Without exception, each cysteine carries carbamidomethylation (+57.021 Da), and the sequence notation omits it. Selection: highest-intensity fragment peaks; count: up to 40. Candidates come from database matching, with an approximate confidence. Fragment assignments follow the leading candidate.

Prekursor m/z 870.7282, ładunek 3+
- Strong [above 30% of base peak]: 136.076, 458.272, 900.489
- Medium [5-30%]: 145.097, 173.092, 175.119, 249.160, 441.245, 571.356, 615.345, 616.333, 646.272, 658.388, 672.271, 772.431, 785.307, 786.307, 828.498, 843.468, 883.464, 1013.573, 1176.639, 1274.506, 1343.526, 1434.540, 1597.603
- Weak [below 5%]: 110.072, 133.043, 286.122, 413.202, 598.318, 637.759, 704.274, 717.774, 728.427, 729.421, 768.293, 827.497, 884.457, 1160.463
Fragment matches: [(175.119, "y1 +R"), (458.272, "y4 +PSV"), (571.356, "y5 +L"), (658.388, "y6 +S"), (772.431, "y7 +N"), (843.468, "y8 +A"), (900.489, "y9 +G"), (1013.573, "y10 +I"), (1176.639, "y11 +Y"), (173.092, "b2 +AT"), (786.307, "b7"), (1160.463, "b10 +PNY"), (1274.506, "b12 +GG"), (637.759, "b12^2"), (1434.540, "b13 +C"), (717.774, "b13^2"), (1597.603, "b14 +Y"), (441.245, "y4-NH3"), (883.464, "y9-NH3"), (286.122, "b3-H2O"), (768.293, "b7-H2O"), (145.097, "a2"), (110.072, "imm H"), (133.043, "imm C(cam)"), (136.076, "imm Y")]
Rank 1: ATMDETHPNYGGCYIGANSLPSVR [confident, 99%]
Calculated mass: 2609.1639 Da | Precursor error: -0.4 ppm | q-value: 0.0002 | Order not shown by the fragments: A1-T2, M3-H7, P8-Y10, P21-V23

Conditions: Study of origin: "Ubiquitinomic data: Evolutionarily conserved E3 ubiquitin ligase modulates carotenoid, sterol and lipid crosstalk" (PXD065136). Source species: Phaffia rhodozyma. Sample conditions: strain: CBS 6938; genotype: wild type; material: cells; time: 12 h culture; extract: K-ε-GG ubiquitin remnant peptide enrichment. Cleavage enzyme: trypsin. Instrument: Q Exactive HF-X, HCD.